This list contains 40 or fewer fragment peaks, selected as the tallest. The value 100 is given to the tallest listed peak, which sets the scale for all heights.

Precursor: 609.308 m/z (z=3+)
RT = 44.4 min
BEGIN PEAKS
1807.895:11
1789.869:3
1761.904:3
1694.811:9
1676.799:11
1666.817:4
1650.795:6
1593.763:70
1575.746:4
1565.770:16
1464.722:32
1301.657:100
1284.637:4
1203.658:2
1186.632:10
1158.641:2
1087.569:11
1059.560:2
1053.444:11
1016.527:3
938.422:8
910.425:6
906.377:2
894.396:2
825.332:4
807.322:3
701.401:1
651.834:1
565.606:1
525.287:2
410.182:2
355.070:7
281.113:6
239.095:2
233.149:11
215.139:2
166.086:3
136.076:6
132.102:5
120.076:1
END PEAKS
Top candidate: RPRDSQLYAVDYETL
How sure: confident
Close rivals: none
Mods: none; Calculated mass: 1824.9006 Da; Bonds covered: 8 of 14; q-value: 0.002; Organism: Homo sapiens; Stretches of unproven order: R1-D4, S5-Y8
Fragment assignments: 132.102 is y1, 136.076 is Imm-Y, 215.139 is y2-18, 233.149 is y2, 525.287 is b4, 1016.527 is b8, 1087.569 is b9, 1158.641 is a10, 1186.632 is b10, 1284.637 is b11-17, 1301.657 is b11, 1464.722 is b12, 1565.770 is a13, 1575.746 is b13-18, 1593.763 is b13, 1666.817 is a14, 1676.799 is b14-18, 1694.811 is b14

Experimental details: Organism of origin: Homo sapiens. Sample details: strain: C1R.B*07:02; material: B-lymphoblastoid cells; genotype: transfected with HLA-B*07:02; treatment: uninfected; extract: HLA class I peptides immunopurified with W6/32 antibody; fraction: pool 9. Which protease was used? None; the peptides were measured undigested. Note that the instrument was Q Exactive.